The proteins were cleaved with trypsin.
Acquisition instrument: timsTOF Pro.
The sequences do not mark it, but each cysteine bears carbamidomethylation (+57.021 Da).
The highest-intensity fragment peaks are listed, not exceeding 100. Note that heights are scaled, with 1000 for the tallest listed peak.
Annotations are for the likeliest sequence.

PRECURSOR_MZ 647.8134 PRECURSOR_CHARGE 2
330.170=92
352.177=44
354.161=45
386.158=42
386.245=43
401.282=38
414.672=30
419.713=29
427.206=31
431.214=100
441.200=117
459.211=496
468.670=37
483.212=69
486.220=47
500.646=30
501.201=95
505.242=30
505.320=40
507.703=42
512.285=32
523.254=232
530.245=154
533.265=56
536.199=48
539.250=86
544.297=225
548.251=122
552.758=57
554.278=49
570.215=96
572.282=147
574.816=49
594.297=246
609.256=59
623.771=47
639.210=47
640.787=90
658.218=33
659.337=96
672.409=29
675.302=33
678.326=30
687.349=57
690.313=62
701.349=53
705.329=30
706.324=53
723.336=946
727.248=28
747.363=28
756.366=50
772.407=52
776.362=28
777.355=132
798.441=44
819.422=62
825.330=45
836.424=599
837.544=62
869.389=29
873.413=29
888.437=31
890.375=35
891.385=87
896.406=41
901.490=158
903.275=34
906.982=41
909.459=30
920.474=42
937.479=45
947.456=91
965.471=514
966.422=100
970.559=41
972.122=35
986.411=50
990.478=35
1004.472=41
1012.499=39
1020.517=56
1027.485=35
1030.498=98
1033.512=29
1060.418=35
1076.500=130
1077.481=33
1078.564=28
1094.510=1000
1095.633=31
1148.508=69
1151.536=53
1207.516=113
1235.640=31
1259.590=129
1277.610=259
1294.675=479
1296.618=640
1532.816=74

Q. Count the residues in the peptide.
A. 11 residues in total.

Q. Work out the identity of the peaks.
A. 330.170 b_3, 431.214 a_4, 441.200 b_4-H2O, 459.211 b_4, 505.242 y_4-H2O, 523.254 y_4, 539.250 y_9-NH3^2, 544.297 a_5, 554.278 b_5-H2O, 572.282 b_5, 594.297 y_5, 659.337 y_6-CH4SO, 701.349 b_6, 705.329 y_6-H2O, 706.324 y_6-NH3, 723.336 y_6, 836.424 y_7, 873.413 b_8, 947.456 y_8-H2O, 965.471 y_8, 1076.500 y_9-H2O, 1077.481 y_9-NH3, 1094.510 y_9, 1148.508 b_10

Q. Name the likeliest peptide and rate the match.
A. TVEEIEATM[+15.9949]QK, 0.99

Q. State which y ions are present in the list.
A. y4, y5, y6, y7, y8 and y9.

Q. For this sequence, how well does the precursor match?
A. The error is 0.0 ppm relative to the theoretical m/z of 647.8134.

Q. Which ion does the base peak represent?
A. The peak at m/z 1094.510 comes from y_9, that is, the last 9 residues (EEIEATMQK), charge 1+.